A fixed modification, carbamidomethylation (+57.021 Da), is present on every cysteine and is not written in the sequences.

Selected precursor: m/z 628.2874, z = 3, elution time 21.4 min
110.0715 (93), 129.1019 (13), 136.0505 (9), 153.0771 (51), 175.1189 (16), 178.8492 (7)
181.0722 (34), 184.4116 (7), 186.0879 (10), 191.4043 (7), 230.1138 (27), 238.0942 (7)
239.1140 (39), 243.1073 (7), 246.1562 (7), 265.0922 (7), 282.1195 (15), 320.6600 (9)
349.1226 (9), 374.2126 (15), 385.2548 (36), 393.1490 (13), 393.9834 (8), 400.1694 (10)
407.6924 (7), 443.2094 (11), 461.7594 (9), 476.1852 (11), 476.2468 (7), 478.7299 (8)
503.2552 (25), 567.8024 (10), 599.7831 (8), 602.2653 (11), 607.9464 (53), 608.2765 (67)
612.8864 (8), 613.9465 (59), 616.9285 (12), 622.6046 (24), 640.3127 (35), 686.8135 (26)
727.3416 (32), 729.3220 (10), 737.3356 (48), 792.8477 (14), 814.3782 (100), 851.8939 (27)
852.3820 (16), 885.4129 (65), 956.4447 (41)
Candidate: [+43.0058]-HTQTSSGGQAASSHEQAR
Posterior probability: 0.99
Chemical formula: C72H115N29O31 | Intensity explained: 65% | Cleavages seen: 15 of 17 | Protein match: Filaggrin (FLG, P20930) | Organism: Homo sapiens | Neutral mass: 1881.840 Da | Order taken from the database: none
Fragment assignments: y1 = 175.1189, y2 = 246.1562, y3 = 374.2126, y4 = 503.2552, y5 = 640.3127, y5^2 = 320.6600, y6 = 727.3416, y7 = 814.3782, y7^2 = 407.6924, y8 = 885.4129, y8^2 = 443.2094, y9 = 956.4447, y9^2 = 478.7299, y12^2 = 599.7831, y14^2 = 686.8135, y15^2 = 737.3356, y17^2 = 851.8939, b1 = 181.0722, b2 = 282.1195, b8^2 = 400.1694, y16-NH3^2 = 792.8477, b3-NH3 = 393.1490, a1 = 153.0771, precursor-NH3^3 = 622.6046, GQ internal = 186.0879, TQ internal = 230.1138, GGQ internal = 243.1073, imm H = 110.0715

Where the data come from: The sample is from Homo sapiens. Proteins were digested with trypsin. Dissociation method: HCD.